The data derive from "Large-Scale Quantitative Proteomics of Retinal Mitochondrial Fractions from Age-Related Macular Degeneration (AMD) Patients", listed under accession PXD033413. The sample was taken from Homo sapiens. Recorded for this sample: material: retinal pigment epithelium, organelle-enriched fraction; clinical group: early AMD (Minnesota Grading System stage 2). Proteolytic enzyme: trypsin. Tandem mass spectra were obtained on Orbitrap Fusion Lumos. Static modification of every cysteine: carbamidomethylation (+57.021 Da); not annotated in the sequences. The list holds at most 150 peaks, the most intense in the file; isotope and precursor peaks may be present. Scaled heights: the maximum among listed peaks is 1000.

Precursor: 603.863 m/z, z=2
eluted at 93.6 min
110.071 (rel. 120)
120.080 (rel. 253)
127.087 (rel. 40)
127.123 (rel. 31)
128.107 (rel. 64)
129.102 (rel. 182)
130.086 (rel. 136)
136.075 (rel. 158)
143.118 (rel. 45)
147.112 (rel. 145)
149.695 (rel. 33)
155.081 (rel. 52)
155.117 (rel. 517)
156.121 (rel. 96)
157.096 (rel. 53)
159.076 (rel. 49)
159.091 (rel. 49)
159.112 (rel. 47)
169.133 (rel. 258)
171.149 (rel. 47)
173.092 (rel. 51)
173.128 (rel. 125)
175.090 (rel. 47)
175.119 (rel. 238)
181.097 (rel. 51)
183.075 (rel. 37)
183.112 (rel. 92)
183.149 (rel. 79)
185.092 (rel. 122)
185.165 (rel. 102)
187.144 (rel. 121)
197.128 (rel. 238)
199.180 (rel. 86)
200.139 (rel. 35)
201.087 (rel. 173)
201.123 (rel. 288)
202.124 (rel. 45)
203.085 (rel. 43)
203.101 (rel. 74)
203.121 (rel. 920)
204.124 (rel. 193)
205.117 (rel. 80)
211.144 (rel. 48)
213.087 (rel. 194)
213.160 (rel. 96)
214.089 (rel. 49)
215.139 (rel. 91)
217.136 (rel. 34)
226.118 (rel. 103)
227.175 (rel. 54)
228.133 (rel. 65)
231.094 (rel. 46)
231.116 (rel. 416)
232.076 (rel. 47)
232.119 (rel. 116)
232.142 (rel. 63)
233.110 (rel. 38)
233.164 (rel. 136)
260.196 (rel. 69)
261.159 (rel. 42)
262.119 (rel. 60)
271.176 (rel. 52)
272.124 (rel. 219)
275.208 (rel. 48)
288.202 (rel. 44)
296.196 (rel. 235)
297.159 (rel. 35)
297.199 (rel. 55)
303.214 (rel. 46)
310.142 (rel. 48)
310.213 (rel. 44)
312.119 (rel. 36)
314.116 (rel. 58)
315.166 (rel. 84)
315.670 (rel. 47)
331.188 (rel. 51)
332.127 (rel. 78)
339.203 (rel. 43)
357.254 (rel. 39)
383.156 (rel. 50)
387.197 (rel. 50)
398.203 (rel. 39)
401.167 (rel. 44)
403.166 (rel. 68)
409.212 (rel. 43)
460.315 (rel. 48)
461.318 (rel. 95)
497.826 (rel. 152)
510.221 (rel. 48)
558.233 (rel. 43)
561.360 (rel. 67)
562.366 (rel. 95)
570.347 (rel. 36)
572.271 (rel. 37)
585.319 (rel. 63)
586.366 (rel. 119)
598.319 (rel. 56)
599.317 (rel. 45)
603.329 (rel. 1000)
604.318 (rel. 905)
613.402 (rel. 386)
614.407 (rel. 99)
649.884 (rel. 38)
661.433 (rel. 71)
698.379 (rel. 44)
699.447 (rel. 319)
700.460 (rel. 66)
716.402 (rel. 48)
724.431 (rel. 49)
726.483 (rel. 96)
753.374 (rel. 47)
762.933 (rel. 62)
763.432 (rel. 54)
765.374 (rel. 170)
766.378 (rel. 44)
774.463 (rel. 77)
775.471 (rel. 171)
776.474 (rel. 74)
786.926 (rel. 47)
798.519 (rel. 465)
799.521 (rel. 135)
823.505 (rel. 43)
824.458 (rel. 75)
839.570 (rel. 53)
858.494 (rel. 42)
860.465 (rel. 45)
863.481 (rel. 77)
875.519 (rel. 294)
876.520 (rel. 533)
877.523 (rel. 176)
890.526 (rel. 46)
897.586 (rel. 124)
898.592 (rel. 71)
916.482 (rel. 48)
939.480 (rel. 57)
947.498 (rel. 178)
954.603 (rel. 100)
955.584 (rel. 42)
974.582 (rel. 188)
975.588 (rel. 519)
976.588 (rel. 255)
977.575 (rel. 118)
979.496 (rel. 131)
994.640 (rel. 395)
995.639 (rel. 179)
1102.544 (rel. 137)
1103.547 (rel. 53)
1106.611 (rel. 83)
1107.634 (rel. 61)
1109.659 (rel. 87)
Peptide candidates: {"PDPVVLQGIIR": "99%"}
Modified residues: none; Formula: C55H95N15O15; Calculated monoisotopic mass: 1205.7132 Da; Matched intensity: 15%; Source protein: Centrosomal protein CCDC61 (CCDC61, Q9Y6R9); Position in protein: 143-153; Taxon: Homo sapiens; Residues whose order the peaks leave open: Q7-I9
Labelled peaks:
y1+: 175.119
y2+: 288.202
y5+: 586.366
y6+: 699.447
y7+: 798.519
y8+: 897.586
y9+: 994.640
y9++: 497.826
y10+: 1109.659
b2+: 213.087
b3+: 310.142
b4+: 409.212
y2-NH3+: 271.176
a2+: 185.092
b2+ isotope: 214.089
y7+ isotope: 799.521
y8+ isotope: 898.592
y9+ isotope: 995.639